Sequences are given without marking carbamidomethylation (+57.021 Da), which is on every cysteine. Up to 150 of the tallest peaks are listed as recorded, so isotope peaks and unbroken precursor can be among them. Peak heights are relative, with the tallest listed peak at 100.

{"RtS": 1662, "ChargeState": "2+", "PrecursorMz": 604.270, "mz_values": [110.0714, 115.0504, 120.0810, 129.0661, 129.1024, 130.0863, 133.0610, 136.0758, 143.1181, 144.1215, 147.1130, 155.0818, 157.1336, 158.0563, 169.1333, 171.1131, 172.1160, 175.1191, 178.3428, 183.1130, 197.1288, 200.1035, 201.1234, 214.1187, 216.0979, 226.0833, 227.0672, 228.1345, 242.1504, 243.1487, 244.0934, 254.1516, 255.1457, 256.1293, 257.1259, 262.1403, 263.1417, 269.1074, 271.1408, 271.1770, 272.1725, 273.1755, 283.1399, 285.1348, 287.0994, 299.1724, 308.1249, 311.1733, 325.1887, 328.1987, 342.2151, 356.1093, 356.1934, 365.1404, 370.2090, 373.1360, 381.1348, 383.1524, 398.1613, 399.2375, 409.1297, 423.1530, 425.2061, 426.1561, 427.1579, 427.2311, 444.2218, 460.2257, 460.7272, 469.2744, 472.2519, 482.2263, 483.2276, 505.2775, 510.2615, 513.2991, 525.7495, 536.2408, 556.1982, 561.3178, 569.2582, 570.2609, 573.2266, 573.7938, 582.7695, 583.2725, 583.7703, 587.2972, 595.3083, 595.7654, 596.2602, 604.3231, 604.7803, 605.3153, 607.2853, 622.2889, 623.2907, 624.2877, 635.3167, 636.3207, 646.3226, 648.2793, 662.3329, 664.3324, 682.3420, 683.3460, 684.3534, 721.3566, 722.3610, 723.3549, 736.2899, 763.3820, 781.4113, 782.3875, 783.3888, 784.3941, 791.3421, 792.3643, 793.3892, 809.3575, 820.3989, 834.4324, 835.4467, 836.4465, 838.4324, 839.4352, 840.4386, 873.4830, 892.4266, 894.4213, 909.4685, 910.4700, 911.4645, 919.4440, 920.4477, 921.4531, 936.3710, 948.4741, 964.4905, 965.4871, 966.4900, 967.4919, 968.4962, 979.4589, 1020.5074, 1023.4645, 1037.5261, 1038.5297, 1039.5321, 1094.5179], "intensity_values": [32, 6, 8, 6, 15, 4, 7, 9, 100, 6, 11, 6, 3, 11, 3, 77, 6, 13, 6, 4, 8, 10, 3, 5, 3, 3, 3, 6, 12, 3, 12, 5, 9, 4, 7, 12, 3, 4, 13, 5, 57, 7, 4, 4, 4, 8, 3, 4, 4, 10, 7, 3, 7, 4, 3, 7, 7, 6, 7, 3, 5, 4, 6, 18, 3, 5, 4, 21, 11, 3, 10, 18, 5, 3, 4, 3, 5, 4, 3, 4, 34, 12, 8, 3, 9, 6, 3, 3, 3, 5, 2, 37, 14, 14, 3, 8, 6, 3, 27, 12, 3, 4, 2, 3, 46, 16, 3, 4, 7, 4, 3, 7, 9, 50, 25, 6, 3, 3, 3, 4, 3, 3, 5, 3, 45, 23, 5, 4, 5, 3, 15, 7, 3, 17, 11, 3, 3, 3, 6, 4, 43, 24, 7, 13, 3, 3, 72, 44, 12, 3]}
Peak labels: 272.1725 [y2] | 782.3875 [y6] | 110.0714 [immonium H] | 635.3167 [y5] | 783.3888 [y6 13C] | 460.2257 [y7 2+] | 426.1561 [b3] | 919.4440 [y7] | 175.1191 [y1] | 636.3207 [y5 13C] | 460.7272 [y7 2+ 13C] | 158.0563 [b1] | 920.4477 [y7 13C] | 472.2519 [y4] | 255.1457 [y2-NH3] | 136.0758 [immonium Y] | 573.2266 [b4] | 120.0810 [immonium F] | 398.1613 [a3] | 273.1755 [y2 13C] | 784.3941 [y6 13C2] | 409.1297 [b3-NH3] | 525.7495 [y8 2+] | 427.1579 [b3 13C] | 736.2899 [b5] | 936.3710 [b7] | 921.4531 [y7 13C2] | 556.1982 [b4-NH3]
Leading candidate: [Carbamyl]-NMHFYAEPR, probability 80%
Observed mass: 1206.525 Da

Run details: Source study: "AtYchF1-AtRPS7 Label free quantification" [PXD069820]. Species: Arabidopsis thaliana. Label-free proteomics of Arabidopsis seedlings overexpressing AtYchF1 or AtRPS7 in their respective knockdown mutant backgrounds. Lines expressing interaction-deficient mutant forms are included to assess the functional significance of the YchF1–RPS7 interaction, with Columbia wild type as a control. Conditions of this sample: material: whole seedlings; time: 11 days old. For digestion, trypsin was used. MS2 spectra: HCD, acquired on Orbitrap Fusion Lumos.